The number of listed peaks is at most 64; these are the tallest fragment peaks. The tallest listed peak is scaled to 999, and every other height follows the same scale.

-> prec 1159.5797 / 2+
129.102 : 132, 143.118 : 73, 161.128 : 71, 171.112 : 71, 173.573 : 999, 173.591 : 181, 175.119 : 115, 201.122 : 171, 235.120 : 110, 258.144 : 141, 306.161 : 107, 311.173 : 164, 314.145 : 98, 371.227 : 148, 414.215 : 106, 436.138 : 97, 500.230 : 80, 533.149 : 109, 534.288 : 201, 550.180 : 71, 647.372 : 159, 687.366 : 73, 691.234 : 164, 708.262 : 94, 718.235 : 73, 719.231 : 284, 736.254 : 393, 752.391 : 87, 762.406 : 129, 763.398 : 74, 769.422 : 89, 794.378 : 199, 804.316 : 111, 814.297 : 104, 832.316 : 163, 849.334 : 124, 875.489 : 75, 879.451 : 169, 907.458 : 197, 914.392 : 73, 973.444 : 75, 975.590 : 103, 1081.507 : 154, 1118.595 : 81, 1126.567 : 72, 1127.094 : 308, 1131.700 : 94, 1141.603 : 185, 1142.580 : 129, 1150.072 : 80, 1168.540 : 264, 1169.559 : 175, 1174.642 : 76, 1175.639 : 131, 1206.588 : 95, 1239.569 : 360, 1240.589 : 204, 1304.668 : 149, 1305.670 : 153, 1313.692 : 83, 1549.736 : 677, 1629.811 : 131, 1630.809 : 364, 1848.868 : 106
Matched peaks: 534.288 (y5) | 647.372 (y6) | 762.406 (y7) | 875.489 (y8) | 1081.507 (y10) | 1168.540 (y11) | 1239.569 (y12) | 1549.736 (y15) | 1848.868 (y18) | 201.122 (b2) | 258.144 (b3) | 371.227 (b4) | 769.422 (b8) | 129.102 (y1-H2O) | 752.391 (b8-NH3) | 311.173 (internal PNV)
Match: TVGIVGNQPNVASGC[Methylthio]LDINSSVK (99%)
Modified residues: methylthio (MMTS) blocking on C15; Molecular formula: C96H164N28O34S2; Monoisotopic mass: 2317.1406 Da; Error: +1.8 ppm; Intensity explained: 30%; Bonds covered: 12 of 22; Neutral mass: 2317.145 Da; Residues the ladder does not order: T1-V2, G6-Q8, P9-V11, G14-C15, N19-K23

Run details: The origin of the sample is Mus musculus. The sample: material: lacrimal gland; strain: NOR/LtJ (NOD-derived); health: Sjögren's disease model (dry eye); time: 38 weeks of age; extract: urea lysate, S-Trap tryptic digest. Proteolysis was carried out with trypsin. Fragmentation was carried out by HCD, with Orbitrap Fusion ETD as the instrument.